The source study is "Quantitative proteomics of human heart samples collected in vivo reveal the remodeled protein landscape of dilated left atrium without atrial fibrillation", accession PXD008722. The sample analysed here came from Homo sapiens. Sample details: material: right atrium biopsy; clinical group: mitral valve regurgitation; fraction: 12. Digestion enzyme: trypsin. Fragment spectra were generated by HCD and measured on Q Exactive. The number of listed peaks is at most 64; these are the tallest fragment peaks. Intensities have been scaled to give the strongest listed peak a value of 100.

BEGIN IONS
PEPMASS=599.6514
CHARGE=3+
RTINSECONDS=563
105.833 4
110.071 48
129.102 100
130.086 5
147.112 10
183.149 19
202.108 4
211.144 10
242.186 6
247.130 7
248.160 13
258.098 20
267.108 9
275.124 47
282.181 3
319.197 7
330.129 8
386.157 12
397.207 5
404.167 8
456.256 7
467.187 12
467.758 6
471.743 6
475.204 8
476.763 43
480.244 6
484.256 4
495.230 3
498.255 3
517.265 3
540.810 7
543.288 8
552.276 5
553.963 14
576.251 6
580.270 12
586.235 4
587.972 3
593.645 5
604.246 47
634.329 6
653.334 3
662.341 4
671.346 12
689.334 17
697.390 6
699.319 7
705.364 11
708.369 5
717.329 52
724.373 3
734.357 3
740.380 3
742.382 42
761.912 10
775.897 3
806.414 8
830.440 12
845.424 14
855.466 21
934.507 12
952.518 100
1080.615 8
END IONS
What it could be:
#1 HHEAEIKPLAQSHATK (weak, 50%)
#2 HHEAELKPLAQSHATK (weak, 50%)
Peak labels (best match): y(1)-H2O+ at 129.102 | y(9)+ at 952.518 | b(6)+ at 717.329 | immonium H at 110.071 | b(5)+ at 604.246 | b(2)+ at 275.124 | y(9)++ at 476.763 | y(7)+ at 742.382 | y(8)+ at 855.466 | internal PL-CO at 183.149 | a(6)+ at 689.334 | y(15)+++ at 553.963 | b(7)+ at 845.424 | y(2)+ at 248.160 | internal HEAE at 467.187 | b(3)-H2O+ at 386.157 | y(9)-H2O+ at 934.507 | y(15)++ at 830.440 | y(6)+ at 671.346 | y(14)++ at 761.912 | y(1)+ at 147.112 | internal PL at 211.144 | internal HE at 267.108 | y(5)+ at 543.288 | internal EAE at 330.129 | b(4)+ at 475.204 | b(3)+ at 404.167 | y(10)+ at 1080.615 | b(6)-H2O+ at 699.319 | y(4)+ at 456.256 | y(3)+ at 319.197 | y(10)++ at 540.810 | a(2)+ at 247.130 | y(13)++ at 697.390 | internal PLAQSH at 634.329 | a(5)+ at 576.251 | internal IK at 242.186 | b(8)++ at 471.743 | y(9)-H2O++ at 467.758 | y(1)-NH3+ at 130.086 | prec-H2O+++ at 593.645 | b(5)-H2O+ at 586.235 | b(12)-H2O++ at 662.341 | internal PLA at 282.181 | y(6)-H2O+ at 653.334 | y(7)-H2O+ at 724.373